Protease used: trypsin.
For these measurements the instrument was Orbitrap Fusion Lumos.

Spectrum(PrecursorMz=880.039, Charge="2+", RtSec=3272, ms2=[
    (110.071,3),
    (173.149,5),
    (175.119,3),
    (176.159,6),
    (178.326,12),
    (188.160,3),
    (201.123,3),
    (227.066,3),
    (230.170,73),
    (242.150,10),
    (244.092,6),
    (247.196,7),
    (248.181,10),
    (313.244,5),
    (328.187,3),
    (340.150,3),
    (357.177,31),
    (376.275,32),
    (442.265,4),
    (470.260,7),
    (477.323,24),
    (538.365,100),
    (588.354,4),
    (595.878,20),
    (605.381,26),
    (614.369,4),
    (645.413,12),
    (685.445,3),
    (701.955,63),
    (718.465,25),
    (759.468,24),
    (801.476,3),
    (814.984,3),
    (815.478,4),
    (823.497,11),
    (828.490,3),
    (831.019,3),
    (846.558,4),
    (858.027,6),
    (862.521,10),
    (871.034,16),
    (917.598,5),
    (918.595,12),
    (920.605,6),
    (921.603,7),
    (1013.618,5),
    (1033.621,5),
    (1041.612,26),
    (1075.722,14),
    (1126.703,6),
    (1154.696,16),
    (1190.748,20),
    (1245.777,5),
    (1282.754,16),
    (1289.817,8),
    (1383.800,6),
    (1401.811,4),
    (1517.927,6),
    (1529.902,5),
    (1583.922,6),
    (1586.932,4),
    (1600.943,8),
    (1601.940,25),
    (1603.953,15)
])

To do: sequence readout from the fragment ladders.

Charge 2+ and m/z 880.039 put the neutral mass of the precursor at 1758.063 Da.

y series from the C-terminal end, starting value H2O + H+ (19.018):
y1 376.275: +357.257 = K(+229.16)
y2 477.323: +101.048 = T
y3 605.381: +128.058 = Q
y4 718.465: +113.084 = L/I
y5 1075.722: +357.257 = K(+229.16)
y6 1190.748: +115.026 = D
y7 1289.817: +99.069 = V
y9 1517.927: +228.110 = a gap that could be D + L/I, or E + V, or M + P
Mass difference, last y ion to MH+: 241.14 = a gap that could be L/I + Q

b ladder (N-terminus first), start = proton (1.007):
b2 242.150: +241.143 = a gap that could be L/I + Q
b3 357.177: +115.027 = D
b4 470.260: +113.083 = L/I
b 1041.612: +571.352 = an unassigned stretch
b 1154.696: +113.084 = L/I
b 1282.754: +128.058 = Q
b 1383.800: +101.046 = T
Between the last b ion and the whole peptide (MH+ - H2O): 357.26 = K(+229.16)

Reading, N- to C-terminus: [241.143 Da]DLVDK(tmt)LQTK(tmt) (unresolved stretches are given as masses). I and L are not distinguished.

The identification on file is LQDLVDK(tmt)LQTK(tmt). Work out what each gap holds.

LQ weighs 241.143, for the gap of 241.143.
Calculated mass 1758.066 Da; observed 1758.063 Da.

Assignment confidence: near certain, 99%
Assigned peaks:
mz,ion
230.170,whole tag
242.150,b2
244.092,int. QD
328.187,int. DLV
340.150,b3-NH3
357.177,b3
376.275,y1
442.265,a4
470.260,b4
477.323,y2
538.365,y5 2+
588.354,y3-NH3
595.878,y6 2+
605.381,y3
645.413,y7 2+
685.445,int. LVDK(tmt)
701.955,y8 2+
718.465,y4
759.468,y9 2+
814.984,y10-NH3 2+
815.478,y10-NH3 2+ isotope
823.497,y10 2+
871.034,parent-H2O 2+
1013.618,a7
1041.612,b7
1075.722,y5
1126.703,a8
1154.696,b8
1190.748,y6
1282.754,b9
1289.817,y7
1383.800,b10
1517.927,y9